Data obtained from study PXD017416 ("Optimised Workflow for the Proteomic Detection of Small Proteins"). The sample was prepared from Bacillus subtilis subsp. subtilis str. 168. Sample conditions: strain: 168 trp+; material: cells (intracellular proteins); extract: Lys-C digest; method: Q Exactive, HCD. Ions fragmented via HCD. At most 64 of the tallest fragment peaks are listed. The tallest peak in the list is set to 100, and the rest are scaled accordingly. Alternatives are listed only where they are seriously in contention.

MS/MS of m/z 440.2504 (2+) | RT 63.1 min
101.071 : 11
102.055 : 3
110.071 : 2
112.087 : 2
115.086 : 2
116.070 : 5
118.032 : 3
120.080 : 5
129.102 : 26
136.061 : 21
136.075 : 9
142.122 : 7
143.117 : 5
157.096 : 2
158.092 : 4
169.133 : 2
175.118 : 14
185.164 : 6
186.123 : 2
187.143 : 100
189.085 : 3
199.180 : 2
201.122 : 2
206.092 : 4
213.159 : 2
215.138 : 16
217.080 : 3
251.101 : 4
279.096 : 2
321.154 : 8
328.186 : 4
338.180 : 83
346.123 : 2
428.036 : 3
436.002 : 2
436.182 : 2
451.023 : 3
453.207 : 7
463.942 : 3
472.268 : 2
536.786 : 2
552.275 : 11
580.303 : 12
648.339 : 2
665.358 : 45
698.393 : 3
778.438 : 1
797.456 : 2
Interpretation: TIIVDYR
Confidence in the match: secure, 99%
PTMs: none
Elemental formula: C40H66N10O12
Calculated monoisotopic mass: 878.4862 Da
Precursor error: +0.1 ppm
Cleavage: one end was not made by the enzyme
Peak annotations: 112.087 -> imm R-NH3, 136.075 -> imm Y, 158.092 -> y1-NH3, 175.118 -> y1, 185.164 -> int. IV-CO, 187.143 -> a2, 213.159 -> int. IV, 215.138 -> b2, 251.101 -> int. DY-CO, 279.096 -> int. DY, 321.154 -> y2-NH3, 328.186 -> int. IVD, 338.180 -> y2, 436.182 -> y3-NH3, 453.207 -> y3, 552.275 -> y4, 665.358 -> y5, 778.438 -> y6